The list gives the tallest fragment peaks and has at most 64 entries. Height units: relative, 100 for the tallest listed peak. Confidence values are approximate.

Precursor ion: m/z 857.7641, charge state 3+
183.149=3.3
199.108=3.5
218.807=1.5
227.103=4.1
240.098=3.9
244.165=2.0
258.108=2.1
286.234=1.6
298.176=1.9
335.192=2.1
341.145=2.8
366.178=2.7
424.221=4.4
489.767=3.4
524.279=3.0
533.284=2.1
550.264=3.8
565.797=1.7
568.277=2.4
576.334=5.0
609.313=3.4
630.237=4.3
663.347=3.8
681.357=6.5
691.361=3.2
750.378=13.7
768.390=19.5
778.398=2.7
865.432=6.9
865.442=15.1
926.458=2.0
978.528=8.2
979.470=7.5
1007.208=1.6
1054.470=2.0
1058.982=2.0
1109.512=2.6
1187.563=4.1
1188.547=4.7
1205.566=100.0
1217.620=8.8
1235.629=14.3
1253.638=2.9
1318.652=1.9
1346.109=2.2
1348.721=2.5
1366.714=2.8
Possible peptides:
#1 LDHTTLSPISTSIPENSSDLQTSK	firm, 99%
Molecular formula: C108H179N29O43 | Calculated mass: 2570.2712 Da | Precursor mass error: -0.3 ppm | Bond coverage: 15 of 23 | Protein's organism: Saccharomyces cerevisiae
Fragment matches: 199.11 PE-CO internal, 227.10 PE internal, 298.18 LSP internal, 335.19 y3, 341.15 PEN internal, 366.18 b3, 424.22 b8-H2O 2+, 489.77 b9 2+, 524.28 b10-H2O 2+, 533.28 b10 2+, 550.26 b5-H2O, 568.28 b5, 576.33 y5, 630.24 PENSSD internal, 663.35 b6-H2O, 681.36 b6, 691.36 y6, 750.38 b7-H2O, 768.39 b7, 778.40 y7, 865.43 y8, 865.44 b8, 978.53 b9, 979.47 y9, 1187.56 y11-H2O, 1188.55 y11-NH3, 1205.57 y11, 1235.63 b12-H2O, 1253.64 b12, 1318.65 y12, 1348.72 b13-H2O, 1366.71 b13

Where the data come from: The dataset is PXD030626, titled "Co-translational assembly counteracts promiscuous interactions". Derived from Saccharomyces cerevisiae. Sample details: material: affinity pull-down eluate. Protease: trypsin. Mass spectrometer: Orbitrap Fusion Lumos. The software merged each recognised isotope cluster into one peak at charge 1.